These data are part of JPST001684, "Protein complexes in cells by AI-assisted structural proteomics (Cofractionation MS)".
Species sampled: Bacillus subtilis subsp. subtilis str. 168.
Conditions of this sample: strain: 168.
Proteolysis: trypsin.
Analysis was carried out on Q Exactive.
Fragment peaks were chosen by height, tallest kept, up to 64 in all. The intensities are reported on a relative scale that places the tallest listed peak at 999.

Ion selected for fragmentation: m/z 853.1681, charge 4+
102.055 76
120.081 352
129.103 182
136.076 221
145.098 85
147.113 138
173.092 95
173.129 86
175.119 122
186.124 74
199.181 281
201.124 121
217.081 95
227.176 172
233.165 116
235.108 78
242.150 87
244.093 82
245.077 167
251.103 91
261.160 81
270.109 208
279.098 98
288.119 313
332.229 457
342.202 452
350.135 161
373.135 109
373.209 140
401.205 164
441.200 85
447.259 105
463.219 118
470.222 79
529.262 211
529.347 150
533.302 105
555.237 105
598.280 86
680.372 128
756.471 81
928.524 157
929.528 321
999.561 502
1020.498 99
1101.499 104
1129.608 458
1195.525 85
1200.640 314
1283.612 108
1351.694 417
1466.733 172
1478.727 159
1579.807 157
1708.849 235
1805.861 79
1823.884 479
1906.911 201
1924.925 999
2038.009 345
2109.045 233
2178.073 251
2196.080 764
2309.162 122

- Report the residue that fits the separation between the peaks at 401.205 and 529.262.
  Observed 128.057, residue mass 128.059, matched to glutamine (Q).

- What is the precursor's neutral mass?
  The calculation (m/z − 1.00728) × 4 returns 3408.643 Da.

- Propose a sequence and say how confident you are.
  ATDLQSIQDEISALTDEIDGISNRTEFN(+0.98)GKK
How sure: secure

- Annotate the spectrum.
  147.113 → y1
332.229 → y3
447.259 → y4
1351.694 → y12
1466.733 → y13
1579.807 → y14
1708.849 → y15
1823.884 → y16
1924.925 → y17
2038.009 → y18
2109.045 → y19
2196.080 → y20
2309.162 → y21
173.092 → b2
288.119 → b3
401.205 → b4
529.262 → b5
1101.499 → b10
129.103 → y1-H2O
1805.861 → y16-H2O
1906.911 → y17-H2O
2178.073 → y20-H2O
270.109 → b3-H2O
598.280 → b6-H2O
1283.612 → b12-H2O
145.098 → a2
373.209 → a4
173.129 → int. SI-CO
186.124 → int. GK
201.124 → int. SI
217.081 → int. TD
242.150 → int. LQ
244.093 → int. QD
245.077 → int. DE
373.135 → int. QDE
102.055 → imm(E)
120.081 → imm(F)